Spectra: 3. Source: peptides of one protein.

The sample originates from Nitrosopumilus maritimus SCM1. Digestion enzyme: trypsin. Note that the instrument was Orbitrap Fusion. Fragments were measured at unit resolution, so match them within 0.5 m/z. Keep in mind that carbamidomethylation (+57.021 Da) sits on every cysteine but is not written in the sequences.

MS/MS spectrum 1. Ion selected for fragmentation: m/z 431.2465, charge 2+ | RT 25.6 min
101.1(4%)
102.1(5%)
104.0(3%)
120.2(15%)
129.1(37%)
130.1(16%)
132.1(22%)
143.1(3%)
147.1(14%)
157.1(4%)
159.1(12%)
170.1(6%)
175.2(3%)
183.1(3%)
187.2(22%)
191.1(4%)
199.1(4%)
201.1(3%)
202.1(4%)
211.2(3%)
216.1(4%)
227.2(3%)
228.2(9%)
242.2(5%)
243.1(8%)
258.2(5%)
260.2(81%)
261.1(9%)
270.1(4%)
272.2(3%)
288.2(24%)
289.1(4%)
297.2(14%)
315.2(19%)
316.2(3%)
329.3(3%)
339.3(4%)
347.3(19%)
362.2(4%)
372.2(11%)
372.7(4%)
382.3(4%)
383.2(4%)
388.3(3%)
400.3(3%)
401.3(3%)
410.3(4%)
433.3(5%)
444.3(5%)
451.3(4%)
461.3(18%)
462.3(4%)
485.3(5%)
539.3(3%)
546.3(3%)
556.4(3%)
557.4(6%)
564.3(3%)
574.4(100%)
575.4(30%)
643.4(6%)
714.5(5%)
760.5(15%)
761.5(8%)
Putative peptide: TWLNSLK - 99%
Ion assignments:
  129.1 y1-H2O
  147.1 y1
  159.1 imm. W
  242.2 y2-H2O
  243.1 y2-NH3
  260.2 a2 or y2
  270.1 b2-H2O
  288.2 b2
  329.3 y3-H2O
  347.3 y3
  383.2 b3-H2O
  401.3 b3
  444.3 y4-NH3
  461.3 y4
  462.3 y4 13C
  556.4 y5-H2O
  557.4 y5-NH3
  574.4 y5
  575.4 y5 13C
  760.5 y6
  761.5 y6 13C

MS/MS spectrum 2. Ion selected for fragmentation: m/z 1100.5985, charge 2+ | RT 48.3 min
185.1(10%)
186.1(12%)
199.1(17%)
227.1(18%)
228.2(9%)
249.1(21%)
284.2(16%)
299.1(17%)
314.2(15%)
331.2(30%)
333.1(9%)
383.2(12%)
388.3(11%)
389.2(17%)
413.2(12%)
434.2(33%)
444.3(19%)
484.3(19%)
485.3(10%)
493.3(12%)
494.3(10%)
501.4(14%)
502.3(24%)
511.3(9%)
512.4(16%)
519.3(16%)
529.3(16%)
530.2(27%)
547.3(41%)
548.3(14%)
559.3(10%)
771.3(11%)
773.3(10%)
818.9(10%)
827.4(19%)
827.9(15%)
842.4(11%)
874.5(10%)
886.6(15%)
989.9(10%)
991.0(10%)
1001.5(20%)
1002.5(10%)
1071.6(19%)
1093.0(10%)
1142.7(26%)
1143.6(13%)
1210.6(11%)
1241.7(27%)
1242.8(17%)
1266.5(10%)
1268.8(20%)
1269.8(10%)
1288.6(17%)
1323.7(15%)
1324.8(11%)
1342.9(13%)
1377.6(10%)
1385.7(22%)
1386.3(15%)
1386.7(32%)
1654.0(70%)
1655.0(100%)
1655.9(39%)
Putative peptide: TFANLPTDVVANATLLDLPSK - 99%
Ion assignments:
  249.1 b2
  314.2 y3-NH3
  331.2 y3
  434.2 b4
  444.3 y4
  519.3 a5
  529.3 b5-H2O
  530.2 b5-NH3
  547.3 b5
  548.3 b5 13C
  559.3 y5
  827.4 y16++
  842.4 b8-H2O
  886.6 y8
  1071.6 y10
  1142.7 y11
  1143.6 y11 13C
  1241.7 y12
  1242.8 y12 13C
  1323.7 y13-NH3
  1324.8 y13-NH3 13C
  1654.0 y16

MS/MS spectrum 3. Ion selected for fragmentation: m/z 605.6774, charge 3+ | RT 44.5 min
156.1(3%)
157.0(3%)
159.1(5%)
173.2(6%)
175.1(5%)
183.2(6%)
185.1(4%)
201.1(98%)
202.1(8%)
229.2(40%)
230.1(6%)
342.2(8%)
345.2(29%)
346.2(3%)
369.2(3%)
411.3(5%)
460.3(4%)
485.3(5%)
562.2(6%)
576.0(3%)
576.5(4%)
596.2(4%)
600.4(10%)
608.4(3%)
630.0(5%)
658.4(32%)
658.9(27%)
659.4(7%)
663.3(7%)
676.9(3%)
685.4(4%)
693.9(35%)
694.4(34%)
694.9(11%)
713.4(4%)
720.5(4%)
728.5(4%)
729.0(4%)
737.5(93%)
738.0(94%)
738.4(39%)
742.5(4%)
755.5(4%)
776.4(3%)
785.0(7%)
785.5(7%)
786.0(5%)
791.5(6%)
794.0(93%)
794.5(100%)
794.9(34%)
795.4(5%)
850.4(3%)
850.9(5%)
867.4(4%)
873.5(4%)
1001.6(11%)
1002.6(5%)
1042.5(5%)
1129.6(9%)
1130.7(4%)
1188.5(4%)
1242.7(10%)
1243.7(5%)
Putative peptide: DILSAGTRPIAIFDGLR - 99%
Ion assignments:
  173.2 y3++
  175.1 y1
  201.1 a2
  229.2 b2
  342.2 b3
  345.2 y3
  411.3 b4-H2O
  460.3 y4
  630.0 y11++
  658.4 y12++ or b7
  693.9 y13++
  720.5 y6
  737.5 y14++
  791.5 y7
  794.0 y15++
  850.4 y16++
  1001.6 y9
  1002.6 y9 13C

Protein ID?
Phosphoribosylformylglycinamidine synthase subunit PurL (purL, A9A5G5).

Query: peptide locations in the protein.
DILSAGTRPIAIFDGLR (102-118), TFANLPTDVVANATLLDLPSK (342-362), TWLNSLK (709-715).

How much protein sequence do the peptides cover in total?
The peptides cover 45 of the 721 residues, i.e. 6%.